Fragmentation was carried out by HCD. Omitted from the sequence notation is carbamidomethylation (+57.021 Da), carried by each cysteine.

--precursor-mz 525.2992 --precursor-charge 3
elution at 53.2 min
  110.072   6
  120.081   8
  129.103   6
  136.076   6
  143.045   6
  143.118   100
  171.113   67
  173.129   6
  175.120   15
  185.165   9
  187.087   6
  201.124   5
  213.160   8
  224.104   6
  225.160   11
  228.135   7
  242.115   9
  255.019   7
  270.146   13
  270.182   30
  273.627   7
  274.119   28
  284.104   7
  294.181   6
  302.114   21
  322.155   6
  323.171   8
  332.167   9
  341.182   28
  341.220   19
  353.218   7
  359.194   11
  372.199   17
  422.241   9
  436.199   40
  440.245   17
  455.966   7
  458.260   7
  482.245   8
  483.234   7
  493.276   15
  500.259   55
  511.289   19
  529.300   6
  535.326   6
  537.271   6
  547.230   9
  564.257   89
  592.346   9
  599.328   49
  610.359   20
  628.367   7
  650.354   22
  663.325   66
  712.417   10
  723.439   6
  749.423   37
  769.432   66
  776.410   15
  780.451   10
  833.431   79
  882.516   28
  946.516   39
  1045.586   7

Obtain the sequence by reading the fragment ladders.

The 3+ precursor at m/z 525.2992 corresponds to a neutral mass of 1572.876 Da.

For the y series, read from the C-terminus and start from water plus a proton (19.018):
y1 175.120: +156.102 = R
y2 322.155: +147.035 = M(+15.99)
y3 436.199: +114.044 = N
y4 564.257: +128.058 = Q
y5 663.325: +99.068 = V
y6 776.410: +113.085 = L/I
y7 833.431: +57.021 = G
y8 946.516: +113.085 = L/I
y9 1045.586: +99.070 = V
Gap from the last y ion to MH+: 528.30 = a gap (residues unknown)

b ladder, read from the N-terminal end, beginning with a proton (1.007):
b2 171.113: +170.106 = a mass that would fit A + V, or G + L/I
b3 270.182: +99.069 = V
b4 341.220: +71.038 = A
b6 529.300: +188.080 = a mass that would fit G + M, or S + T
b7 628.367: +99.067 = V

What the steps support is [170.106]VA[188.080]VLGLVQNM(+15.99)R; they leave the rest open. I and L are not distinguished.

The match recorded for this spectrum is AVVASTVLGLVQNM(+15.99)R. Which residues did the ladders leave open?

- AV: calculated 170.106, observed 170.106
- ST: calculated 188.080, observed 188.080
Whole peptide: calculated 1572.866 Da, measured 1572.876.

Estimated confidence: 99%
Marked peaks: 143.118 a2, 171.113 b2, 173.129 int(TV-CO), 175.120 y1, 185.165 int(VL-CO), 201.124 int(TV), 213.160 int(VL), 228.135 int(VQ), 270.182 b3, 274.119 y4-NH3++, 322.155 y2, 332.167 y5++, 341.220 b4, 359.194 int(VAST), 372.199 y3-CH4SO, 436.199 y3, 500.259 y4-CH4SO, 511.289 b6-H2O, 529.300 b6, 547.230 y4-NH3, 564.257 y4, 599.328 y5-CH4SO, 610.359 b7-H2O, 628.367 b7, 663.325 y5, 712.417 y6-CH4SO, 723.439 b8-H2O, 769.432 y7-CH4SO, 776.410 y6, 833.431 y7, 882.516 y8-CH4SO, 946.516 y8, 1045.586 y9